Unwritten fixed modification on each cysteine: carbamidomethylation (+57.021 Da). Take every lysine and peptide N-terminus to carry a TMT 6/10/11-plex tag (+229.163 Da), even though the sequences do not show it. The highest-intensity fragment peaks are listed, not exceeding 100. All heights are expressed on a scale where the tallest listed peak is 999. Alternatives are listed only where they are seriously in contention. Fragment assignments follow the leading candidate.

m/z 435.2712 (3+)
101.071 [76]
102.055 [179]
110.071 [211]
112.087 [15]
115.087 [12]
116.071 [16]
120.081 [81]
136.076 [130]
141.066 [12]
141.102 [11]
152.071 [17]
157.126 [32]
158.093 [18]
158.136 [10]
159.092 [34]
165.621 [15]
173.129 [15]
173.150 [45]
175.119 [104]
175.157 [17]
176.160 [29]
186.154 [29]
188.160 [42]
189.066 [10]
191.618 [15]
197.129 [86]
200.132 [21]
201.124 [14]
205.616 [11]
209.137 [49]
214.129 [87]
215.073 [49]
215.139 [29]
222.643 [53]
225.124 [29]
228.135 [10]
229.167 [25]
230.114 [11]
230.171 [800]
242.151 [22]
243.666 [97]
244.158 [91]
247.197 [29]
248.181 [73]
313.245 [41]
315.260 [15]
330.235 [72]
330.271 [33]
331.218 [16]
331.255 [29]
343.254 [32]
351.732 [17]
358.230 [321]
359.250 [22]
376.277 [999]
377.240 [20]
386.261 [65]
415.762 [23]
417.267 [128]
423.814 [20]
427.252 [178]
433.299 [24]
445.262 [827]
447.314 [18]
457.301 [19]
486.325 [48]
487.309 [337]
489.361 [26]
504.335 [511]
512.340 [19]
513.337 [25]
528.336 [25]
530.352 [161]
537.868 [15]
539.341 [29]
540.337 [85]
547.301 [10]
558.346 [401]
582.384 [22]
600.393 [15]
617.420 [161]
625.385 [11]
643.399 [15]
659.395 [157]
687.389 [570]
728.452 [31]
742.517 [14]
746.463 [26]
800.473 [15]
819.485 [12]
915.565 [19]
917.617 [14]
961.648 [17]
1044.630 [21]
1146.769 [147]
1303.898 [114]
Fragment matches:
- imm(Q), 101.071
- imm(E), 102.055
- int. SL-CO, 173.129
- int. SL, 201.124
- intact tag, 230.171
- int. LQ, 242.151
- y2-NH3(2+), 244.158
- a1, 330.235
- b1, 358.230
- y1-NH3, 359.250
- y1, 376.277
- a2, 417.267
- b2-H2O, 427.252
- b2, 445.262
- y2-H2O, 486.325
- y2-NH3, 487.309
- y2, 504.335
- a3, 530.352
- b3-H2O, 540.337
- b3, 558.346
- y3-NH3, 600.393
- y3, 617.420
- a4, 659.395
- b4, 687.389
- y4-H2O, 728.452
- y4, 746.463
- b5, 800.473
Best match: QSLELQK
Posterior probability: 0.99
Mass error: +0.4 ppm | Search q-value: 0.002 | Species: Homo sapiens | Order not shown by the fragments: none

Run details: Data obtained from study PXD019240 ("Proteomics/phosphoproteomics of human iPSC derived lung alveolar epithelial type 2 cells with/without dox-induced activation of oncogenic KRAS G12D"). Material from Homo sapiens was analysed. Conditions of this sample: strain: iPSC line with NKX2-1 GFP and SFTPC tdTomato reporters; material: iPSC-derived alveolar epithelial type 2 cells; genotype: doxycycline-inducible KRAS G12D in AAVS1; extract: whole proteome; tmt mix: doxycycline vs vehicle. The peptides result from digestion with trypsin. These spectra were measured on Q Exactive HF-X. Peaks come from MaxQuant's processed lists, in which most multiply charged fragments are given as 1+.